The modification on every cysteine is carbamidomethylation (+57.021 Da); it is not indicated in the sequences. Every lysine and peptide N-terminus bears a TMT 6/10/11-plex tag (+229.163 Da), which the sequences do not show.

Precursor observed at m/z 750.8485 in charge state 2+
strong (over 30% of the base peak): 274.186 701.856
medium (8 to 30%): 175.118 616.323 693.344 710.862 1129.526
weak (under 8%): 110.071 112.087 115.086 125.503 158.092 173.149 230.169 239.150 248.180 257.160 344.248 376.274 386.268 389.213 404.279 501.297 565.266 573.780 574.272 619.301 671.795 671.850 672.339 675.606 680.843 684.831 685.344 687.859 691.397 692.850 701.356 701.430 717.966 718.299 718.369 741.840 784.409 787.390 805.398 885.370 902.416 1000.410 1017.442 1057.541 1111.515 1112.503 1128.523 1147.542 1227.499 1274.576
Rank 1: RDDS[+79.9663]VTEDVR (99%)
Modifications: phosphorylation on S4 | Formula: C54[13C]4H99N17[15N]O26P | Calculated mass: 1499.6820 Da | Precursor mass error: +0.3 ppm | Intensity explained: 74% | Taxon: Danio rerio | Observed mass: 1499.682 Da | Order taken from the database: T6-E7
Assigned peaks:
  112.087 Imm-R-NH3
  158.092 y1-NH3
  175.118 y1
  230.169 cleaved tag
  257.160 y2-NH3
  274.186 y2
  386.268 b1
  389.213 y3
  501.297 b2
  565.266 b8-H3PO4++
  616.323 b3
  619.301 y5
  685.344 b4-H3PO4
  701.856 precursor-H3PO4++
  718.369 y6
  741.840 precursor-H2O++
  784.409 b5-H3PO4
  787.390 y7-H3PO4
  885.370 y7
  902.416 y8-H3PO4
  1017.442 y9-H3PO4
  1129.526 b8-H3PO4
  1227.499 b8

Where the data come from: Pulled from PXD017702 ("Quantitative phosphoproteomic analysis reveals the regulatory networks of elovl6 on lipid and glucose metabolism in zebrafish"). Origin (species): Danio rerio. The sample: material: liver; extract: IMAC phosphopeptide enrichment; tmt mix: wild type and elovl6 knockout livers. enzyme=trypsin. Instrument used: Q Exactive Plus. Fragmentation used: HCD.